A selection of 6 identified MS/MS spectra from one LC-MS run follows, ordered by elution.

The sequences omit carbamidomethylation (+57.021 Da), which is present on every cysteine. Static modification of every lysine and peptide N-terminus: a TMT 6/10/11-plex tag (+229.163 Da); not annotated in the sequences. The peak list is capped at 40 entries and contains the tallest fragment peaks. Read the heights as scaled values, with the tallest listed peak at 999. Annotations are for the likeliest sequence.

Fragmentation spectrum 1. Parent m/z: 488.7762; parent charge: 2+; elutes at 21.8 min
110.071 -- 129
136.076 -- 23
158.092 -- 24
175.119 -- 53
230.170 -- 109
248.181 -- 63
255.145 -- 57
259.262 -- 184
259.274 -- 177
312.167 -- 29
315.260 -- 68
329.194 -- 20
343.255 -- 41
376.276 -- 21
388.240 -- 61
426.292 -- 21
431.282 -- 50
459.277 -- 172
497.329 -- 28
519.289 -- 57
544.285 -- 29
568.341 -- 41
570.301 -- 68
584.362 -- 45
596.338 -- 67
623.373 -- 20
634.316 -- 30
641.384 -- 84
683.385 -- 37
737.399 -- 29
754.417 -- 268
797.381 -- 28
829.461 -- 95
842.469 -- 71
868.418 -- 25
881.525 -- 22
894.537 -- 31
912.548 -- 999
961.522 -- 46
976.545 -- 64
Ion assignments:
* 158.09 = y1-NH3
* 175.12 = y1
* 230.17 = cleaved tag
* 255.15 = y2-NH3
* 312.17 = y3-NH3
* 315.26 = a1
* 329.19 = y3
* 343.26 = b1
* 426.29 = b2-CH4SO
* 497.33 = b3-CH4SO
* 570.30 = y6-CH4SO
* 584.36 = b4-CH4SO
* 641.38 = b5-CH4SO
* 976.55 = prec
Possible identities: {"LM[+15.9949]ASGPR": "90%"}
Protein: Aspartate ammonia-lyase (ansB, P26899) | Protein's organism: Bacillus subtilis

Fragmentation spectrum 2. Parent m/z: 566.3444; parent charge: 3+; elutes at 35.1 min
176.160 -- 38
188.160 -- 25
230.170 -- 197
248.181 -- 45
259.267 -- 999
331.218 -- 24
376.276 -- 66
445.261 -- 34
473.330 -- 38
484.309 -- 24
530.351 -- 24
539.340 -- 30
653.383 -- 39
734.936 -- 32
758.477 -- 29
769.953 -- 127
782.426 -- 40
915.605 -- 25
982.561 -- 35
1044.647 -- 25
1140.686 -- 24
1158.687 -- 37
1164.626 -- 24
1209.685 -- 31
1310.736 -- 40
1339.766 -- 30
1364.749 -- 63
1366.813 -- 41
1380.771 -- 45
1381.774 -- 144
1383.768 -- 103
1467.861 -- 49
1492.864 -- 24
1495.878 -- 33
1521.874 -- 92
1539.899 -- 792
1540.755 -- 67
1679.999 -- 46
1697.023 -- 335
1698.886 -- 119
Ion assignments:
* 230.17 = cleaved tag
* 331.22 = b1
* 376.28 = y1
* 445.26 = b2
* 530.35 = a3
* 539.34 = y2
* 653.38 = y3
* 782.43 = y4
* 915.61 = b4
* 1044.65 = b5
* 1140.69 = b6-H2O
* 1158.69 = b6
* 1366.81 = y7
* 1697.02 = prec
Possible identities: {"TNIKENYK": "90%"}
Protein: Stage V sporulation protein AC (spoVAC, P40868) | Protein's organism: Bacillus subtilis

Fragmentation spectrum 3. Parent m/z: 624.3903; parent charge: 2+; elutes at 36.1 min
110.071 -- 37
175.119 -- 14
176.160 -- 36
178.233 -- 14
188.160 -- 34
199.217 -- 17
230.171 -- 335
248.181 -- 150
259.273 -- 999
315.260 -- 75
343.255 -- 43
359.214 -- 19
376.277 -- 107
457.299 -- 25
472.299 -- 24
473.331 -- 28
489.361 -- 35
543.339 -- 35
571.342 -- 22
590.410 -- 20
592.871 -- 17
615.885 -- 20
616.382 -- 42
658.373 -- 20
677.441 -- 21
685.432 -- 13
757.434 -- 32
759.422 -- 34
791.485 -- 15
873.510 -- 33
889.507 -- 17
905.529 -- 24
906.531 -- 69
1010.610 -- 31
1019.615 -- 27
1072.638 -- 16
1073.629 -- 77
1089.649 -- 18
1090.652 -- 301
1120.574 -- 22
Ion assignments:
* 230.17 = cleaved tag
* 315.26 = a1
* 343.26 = b1
* 376.28 = y1
* 457.30 = b2
* 489.36 = y2
* 571.34 = b3
* 590.41 = y3
* 615.89 = prec-NH3++
* 658.37 = b4
* 677.44 = y4
* 759.42 = b5
* 791.49 = y5
* 905.53 = y6
Possible identities: {"INNSTIK": "99%"}
Protein: Ribose-phosphate pyrophosphokinase (prs, P14193) | Protein's organism: Bacillus subtilis

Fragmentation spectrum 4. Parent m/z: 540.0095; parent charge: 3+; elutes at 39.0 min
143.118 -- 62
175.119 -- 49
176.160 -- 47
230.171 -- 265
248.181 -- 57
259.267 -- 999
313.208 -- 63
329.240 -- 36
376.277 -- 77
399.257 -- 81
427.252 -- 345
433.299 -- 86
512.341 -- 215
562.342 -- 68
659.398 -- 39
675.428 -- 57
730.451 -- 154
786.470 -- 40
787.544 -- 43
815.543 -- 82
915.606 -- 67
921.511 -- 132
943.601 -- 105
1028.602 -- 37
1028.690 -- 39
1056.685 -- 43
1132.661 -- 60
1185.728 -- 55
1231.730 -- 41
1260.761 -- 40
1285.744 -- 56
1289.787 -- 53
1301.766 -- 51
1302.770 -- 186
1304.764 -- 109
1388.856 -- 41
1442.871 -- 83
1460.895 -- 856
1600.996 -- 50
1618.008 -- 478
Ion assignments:
* 230.17 = cleaved tag
* 329.24 = b1
* 376.28 = y1
* 433.30 = y2
* 562.34 = y3
* 675.43 = y4
* 787.54 = a3
* 815.54 = b3
* 915.61 = a4
* 943.60 = b4
* 1028.69 = a5
* 1056.69 = b5
* 1185.73 = b6
* 1289.79 = y7
Possible identities: {"VKEQLEGK": "90%"}
Protein: Leucine--tRNA ligase (leuS, P36430) | Protein's organism: Bacillus subtilis

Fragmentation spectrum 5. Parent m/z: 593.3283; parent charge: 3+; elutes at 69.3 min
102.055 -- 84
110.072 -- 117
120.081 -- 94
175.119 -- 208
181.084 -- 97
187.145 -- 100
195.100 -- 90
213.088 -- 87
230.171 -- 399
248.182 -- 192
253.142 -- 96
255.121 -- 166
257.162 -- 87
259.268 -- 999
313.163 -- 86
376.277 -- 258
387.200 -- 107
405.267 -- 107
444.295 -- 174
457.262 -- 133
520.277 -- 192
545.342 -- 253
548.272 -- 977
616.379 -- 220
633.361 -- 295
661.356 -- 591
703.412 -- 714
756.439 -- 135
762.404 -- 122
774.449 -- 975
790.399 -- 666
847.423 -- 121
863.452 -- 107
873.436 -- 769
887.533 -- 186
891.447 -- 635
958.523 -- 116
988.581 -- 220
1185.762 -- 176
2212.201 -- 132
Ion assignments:
* 102.06 = immonium E
* 175.12 = y1
* 230.17 = cleaved tag
* 257.16 = y2-NH3
* 444.30 = y4
* 520.28 = a3
* 545.34 = y5
* 548.27 = b3
* 616.38 = y6
* 633.36 = a4
* 661.36 = b4
* 703.41 = y7
* 756.44 = y8-H2O
* 762.40 = a5
* 774.45 = y8
* 790.40 = b5
* 863.45 = a6
* 873.44 = b6-H2O
* 887.53 = y9
* 891.45 = b6
* 988.58 = y10
Possible identities: {"TGCIETIASATGIVR": "99%"}
Protein: Glucokinase (glcK, P54495) | Protein's organism: Bacillus subtilis

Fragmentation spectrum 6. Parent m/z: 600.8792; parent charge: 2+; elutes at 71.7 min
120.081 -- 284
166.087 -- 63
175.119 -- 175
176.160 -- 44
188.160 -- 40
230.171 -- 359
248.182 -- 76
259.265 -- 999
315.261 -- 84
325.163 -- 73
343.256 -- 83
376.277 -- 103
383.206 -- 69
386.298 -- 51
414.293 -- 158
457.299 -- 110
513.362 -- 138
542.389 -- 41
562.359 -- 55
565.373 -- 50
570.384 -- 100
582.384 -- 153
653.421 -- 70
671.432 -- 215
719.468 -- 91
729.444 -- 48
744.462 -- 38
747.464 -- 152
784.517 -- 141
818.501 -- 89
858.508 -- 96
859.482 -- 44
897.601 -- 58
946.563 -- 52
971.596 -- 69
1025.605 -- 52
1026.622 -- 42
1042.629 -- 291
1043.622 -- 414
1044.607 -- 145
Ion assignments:
* 175.12 = y1
* 230.17 = cleaved tag
* 315.26 = a1
* 343.26 = b1
* 457.30 = b2
* 542.39 = a3
* 570.38 = b3
* 653.42 = b4-H2O
* 671.43 = b4
* 744.46 = y6
* 784.52 = b5
* 858.51 = y7
* 897.60 = b6
Possible identities: {"LNITILER": "99%"}
Protein: Putative cysteine ligase BshC (bshC, P55342) | Protein's organism: Bacillus subtilis

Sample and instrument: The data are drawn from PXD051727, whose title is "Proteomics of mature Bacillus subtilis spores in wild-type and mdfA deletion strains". Species: Bacillus subtilis PY79. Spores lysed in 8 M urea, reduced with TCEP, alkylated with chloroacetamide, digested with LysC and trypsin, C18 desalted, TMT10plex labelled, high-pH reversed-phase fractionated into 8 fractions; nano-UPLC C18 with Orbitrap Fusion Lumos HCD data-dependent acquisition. The sample: strain: PY79; material: mature spores; extract: high pH reversed-phase peptide fraction; fraction: 5. Digested with trypsin.